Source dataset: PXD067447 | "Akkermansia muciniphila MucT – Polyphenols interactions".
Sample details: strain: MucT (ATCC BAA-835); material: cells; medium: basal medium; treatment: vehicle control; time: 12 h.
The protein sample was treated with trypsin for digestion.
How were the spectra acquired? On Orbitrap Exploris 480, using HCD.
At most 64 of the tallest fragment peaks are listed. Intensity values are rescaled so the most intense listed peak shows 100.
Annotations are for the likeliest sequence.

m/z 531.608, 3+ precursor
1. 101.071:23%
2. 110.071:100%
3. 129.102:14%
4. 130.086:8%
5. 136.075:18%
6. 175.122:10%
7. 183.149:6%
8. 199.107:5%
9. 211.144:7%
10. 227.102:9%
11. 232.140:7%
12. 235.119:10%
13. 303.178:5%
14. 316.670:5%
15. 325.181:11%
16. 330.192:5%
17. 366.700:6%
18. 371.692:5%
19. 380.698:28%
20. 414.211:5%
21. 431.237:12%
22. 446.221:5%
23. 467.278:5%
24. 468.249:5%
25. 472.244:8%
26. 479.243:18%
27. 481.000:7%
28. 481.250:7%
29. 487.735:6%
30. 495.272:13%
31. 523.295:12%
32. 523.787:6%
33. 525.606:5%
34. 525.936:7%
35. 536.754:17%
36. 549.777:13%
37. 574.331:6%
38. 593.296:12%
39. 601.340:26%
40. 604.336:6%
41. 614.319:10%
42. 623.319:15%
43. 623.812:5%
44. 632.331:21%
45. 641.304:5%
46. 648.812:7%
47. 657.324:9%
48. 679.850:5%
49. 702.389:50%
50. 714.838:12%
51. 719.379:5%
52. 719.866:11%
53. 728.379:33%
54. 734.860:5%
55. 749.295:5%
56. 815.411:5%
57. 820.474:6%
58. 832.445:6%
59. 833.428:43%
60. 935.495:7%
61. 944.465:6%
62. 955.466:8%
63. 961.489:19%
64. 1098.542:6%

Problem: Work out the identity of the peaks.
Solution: 110.07 is immonium H | 702.39 is y6 | 833.43 is y7 | 728.38 is y12^2 | 380.70 is b6^2 | 601.34 is y5 | 101.07 is immonium Q | 632.33 is b5 | 961.49 is y8 | 495.27 is b4 | 549.78 is y9^2 | 431.24 is y3 | 719.87 is y12-NH3^2 | 175.12 is y1 | 235.12 is b2 | 614.32 is b5-H2O | 472.24 is y8-H2O^2 | 481.25 is y8^2 | 211.14 is int(PL) | 525.94 is p-NH3^3 | 944.47 is y8-NH3 | 1098.54 is y9 | 487.74 is b8-H2O^2 | 183.15 is int(PL-CO) | 604.34 is a5 | 446.22 is b7^2 | 467.28 is a4 | 719.38 is y12-H2O^2 | 330.19 is b3-H2O | 679.85 is y11^2 | 414.21 is y3-NH3 | 815.41 is y7-H2O | 303.18 is y2 | 371.69 is b6-H2O^2 | 525.61 is p-H2O^3 | 316.67 is b5^2

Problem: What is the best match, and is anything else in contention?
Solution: HPLFHQMTAVQQR (firm)

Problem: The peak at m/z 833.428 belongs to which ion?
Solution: m/z 833.428 is due to y7, that is, the last 7 residues (MTAVQQR), charge 1+.

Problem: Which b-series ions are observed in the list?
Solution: b2, b4, b5, b6 and b7.

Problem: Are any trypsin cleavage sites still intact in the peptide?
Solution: None were missed.